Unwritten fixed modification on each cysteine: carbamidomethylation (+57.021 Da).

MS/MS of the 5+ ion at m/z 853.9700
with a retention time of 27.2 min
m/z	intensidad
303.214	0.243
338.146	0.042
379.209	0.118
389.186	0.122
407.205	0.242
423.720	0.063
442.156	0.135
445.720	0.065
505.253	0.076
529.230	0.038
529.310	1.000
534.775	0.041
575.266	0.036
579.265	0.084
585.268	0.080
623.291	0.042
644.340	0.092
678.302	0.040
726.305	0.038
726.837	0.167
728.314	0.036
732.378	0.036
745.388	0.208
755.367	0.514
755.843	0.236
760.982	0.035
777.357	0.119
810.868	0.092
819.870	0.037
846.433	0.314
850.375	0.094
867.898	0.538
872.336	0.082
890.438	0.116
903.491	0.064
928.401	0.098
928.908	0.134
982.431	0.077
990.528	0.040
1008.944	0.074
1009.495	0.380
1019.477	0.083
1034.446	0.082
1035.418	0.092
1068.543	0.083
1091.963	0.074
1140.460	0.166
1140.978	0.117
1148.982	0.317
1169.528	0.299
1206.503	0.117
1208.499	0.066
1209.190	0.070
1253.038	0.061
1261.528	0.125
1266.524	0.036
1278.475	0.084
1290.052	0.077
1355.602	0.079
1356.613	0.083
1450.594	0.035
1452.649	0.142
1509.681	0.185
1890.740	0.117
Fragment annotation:
* 303.214 = y2
* 529.310 = y4
* 644.340 = y5
* 745.388 = y6
* 846.433 = y7
* 423.720 = y7²⁺
* 1009.495 = y8
* 505.253 = y8²⁺
* 1169.528 = y9
* 585.268 = y9²⁺
* 1355.602 = y10
* 678.302 = y10²⁺
* 1452.649 = y11
* 726.837 = y11²⁺
* 1509.681 = y12
* 867.898 = y14²⁺
* 982.431 = y16²⁺
* 1209.190 = y30³⁺
* 1266.524 = b22²⁺
* 810.868 = y13-NH3²⁺
* 623.291 = b6-H2O
* 850.375 = p-H2O⁵⁺
* 407.205 = int(PATH)
* 442.156 = int(PDND)
* 726.305 = int(PQGPWC)
* 1356.613 = y10+i
Best match: FSPATHPSEGLEEN(deam)YCRNPDNDPQGPWCYTTDPEKR
Certainty: weak, 40%
Other contenders: FSPATHPSEGLEENYCRN(deam)PDNDPQGPWCYTTDPEKR, weak, 40%; FSPATHPSEGLEENYCRNPDN(deam)DPQGPWCYTTDPEKR, very weak, 5%
Source protein: Plasminogen (PLG, P00747); Precursor neutral mass: 4264.814 Da

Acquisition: The sample analysed here came from Homo sapiens. The protein sample was treated with trypsin for digestion. Which fragmentation method? HCD.